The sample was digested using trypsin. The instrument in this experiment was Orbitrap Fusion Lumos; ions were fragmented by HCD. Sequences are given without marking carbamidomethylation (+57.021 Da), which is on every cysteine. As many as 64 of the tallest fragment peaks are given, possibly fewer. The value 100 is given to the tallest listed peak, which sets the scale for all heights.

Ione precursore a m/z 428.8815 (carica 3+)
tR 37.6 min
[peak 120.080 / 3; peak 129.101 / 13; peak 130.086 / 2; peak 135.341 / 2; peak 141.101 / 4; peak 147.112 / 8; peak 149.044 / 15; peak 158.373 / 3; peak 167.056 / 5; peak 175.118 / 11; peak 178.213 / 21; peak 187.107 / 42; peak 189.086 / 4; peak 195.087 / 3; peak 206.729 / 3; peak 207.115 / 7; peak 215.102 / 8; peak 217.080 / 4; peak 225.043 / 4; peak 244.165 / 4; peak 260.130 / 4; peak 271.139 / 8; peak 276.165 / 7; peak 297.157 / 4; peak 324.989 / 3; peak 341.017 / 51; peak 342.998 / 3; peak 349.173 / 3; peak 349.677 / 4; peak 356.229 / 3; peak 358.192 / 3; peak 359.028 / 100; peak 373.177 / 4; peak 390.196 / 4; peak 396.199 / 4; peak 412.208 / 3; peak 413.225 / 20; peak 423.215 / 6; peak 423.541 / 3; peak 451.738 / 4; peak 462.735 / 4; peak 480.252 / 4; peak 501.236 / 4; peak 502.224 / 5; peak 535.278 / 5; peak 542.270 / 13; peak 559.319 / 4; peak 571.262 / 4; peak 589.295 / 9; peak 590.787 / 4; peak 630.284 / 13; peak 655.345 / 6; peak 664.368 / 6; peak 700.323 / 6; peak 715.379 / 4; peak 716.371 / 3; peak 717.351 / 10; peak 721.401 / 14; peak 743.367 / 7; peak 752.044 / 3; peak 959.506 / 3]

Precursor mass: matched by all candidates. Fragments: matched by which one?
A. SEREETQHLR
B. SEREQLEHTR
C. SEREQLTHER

SEREQLEHTR (B). Series b and y, matched ions: 4 for A, 11 for B and 8 for C.

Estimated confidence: 0.99
Fragment matches:
175.118: y1+
189.086: a2+
207.115: y3++
217.080: b2+
276.165: y2+
373.177: b3+
396.199: y3-NH3+
413.225: y3+
502.224: b4+
542.270: y4+
590.787: y9-NH3++
630.284: b5+
655.345: y5+
743.367: b6+